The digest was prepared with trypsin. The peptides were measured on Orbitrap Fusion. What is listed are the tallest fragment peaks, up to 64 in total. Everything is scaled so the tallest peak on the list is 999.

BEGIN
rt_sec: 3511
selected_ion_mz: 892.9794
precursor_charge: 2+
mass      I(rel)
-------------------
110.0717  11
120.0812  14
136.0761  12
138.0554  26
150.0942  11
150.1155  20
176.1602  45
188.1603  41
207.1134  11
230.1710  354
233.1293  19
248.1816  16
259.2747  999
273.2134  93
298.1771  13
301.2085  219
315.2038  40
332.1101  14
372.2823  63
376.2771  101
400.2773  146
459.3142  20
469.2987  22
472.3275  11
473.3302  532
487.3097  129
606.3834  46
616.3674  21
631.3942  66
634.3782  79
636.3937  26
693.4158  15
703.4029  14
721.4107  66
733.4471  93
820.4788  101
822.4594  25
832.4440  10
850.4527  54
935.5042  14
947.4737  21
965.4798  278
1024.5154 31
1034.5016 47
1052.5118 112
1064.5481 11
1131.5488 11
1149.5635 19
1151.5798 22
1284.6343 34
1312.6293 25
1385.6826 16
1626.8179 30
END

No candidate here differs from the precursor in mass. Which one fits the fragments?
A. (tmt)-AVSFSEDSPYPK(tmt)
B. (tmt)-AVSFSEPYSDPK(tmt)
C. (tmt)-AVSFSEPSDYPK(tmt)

Option: A; peptide: (tmt)-AVSFSEDSPYPK(tmt). b and y ions matched: 19 for A, 13 for B and 15 for C.

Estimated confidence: 0.99
Peak identities: 376.2771 y1 | 473.3302 y2 | 636.3937 y3 | 733.4471 y4 | 820.4788 y5 | 935.5042 y6 | 1064.5481 y7 | 1151.5798 y8 | 1385.6826 y10 | 301.2085 b1 | 400.2773 b2 | 487.3097 b3 | 634.3782 b4 | 721.4107 b5 | 850.4527 b6 | 965.4798 b7 | 1052.5118 b8 | 1149.5635 b9 | 1312.6293 b10 | 469.2987 b3-H2O | 616.3674 b4-H2O | 703.4029 b5-H2O | 832.4440 b6-H2O | 947.4737 b7-H2O | 1034.5016 b8-H2O | 1131.5488 b9-H2O | 273.2134 a1 | 372.2823 a2 | 459.3142 a3 | 606.3834 a4 | 693.4158 a5 | 822.4594 a6 | 1024.5154 a8 | 1284.6343 a10 | 332.1101 internal-SED | 120.0812 imm F | 136.0761 imm Y | 230.1710 cleaved tag